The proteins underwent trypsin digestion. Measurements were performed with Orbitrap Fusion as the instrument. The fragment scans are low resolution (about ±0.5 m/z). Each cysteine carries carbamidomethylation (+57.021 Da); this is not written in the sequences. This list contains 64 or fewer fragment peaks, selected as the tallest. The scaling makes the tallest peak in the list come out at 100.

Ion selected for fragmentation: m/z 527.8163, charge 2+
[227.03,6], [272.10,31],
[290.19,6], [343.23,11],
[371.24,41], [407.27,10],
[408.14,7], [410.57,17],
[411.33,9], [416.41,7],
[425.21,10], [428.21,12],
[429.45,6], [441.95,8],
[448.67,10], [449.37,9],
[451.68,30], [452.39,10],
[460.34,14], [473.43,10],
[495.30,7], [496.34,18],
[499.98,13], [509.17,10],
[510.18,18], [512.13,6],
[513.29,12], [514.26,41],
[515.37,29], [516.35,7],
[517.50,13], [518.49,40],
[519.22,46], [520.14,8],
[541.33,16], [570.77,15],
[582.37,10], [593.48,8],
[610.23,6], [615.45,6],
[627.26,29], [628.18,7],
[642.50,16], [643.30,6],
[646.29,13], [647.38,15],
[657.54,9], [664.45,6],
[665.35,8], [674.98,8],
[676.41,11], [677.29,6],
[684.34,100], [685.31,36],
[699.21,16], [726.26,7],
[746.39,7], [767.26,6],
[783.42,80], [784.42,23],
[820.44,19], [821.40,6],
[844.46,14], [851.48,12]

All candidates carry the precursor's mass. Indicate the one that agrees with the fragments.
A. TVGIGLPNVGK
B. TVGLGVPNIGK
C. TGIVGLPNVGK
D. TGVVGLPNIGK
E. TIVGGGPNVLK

C
b and y ions with a match: 7 for A, 5 for B, 10 for C, 2 for D and 7 for E.

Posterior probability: 99%
Marked peaks:
272.10	b3
343.23	a4
371.24	b4
428.21	b5
513.29	a6
514.26	y5
519.22	precursor-H2O++
541.33	b6
627.26	y6
628.18	y6 13C
684.34	y7
685.31	y7 13C
783.42	y8
784.42	y8 13C
851.48	b9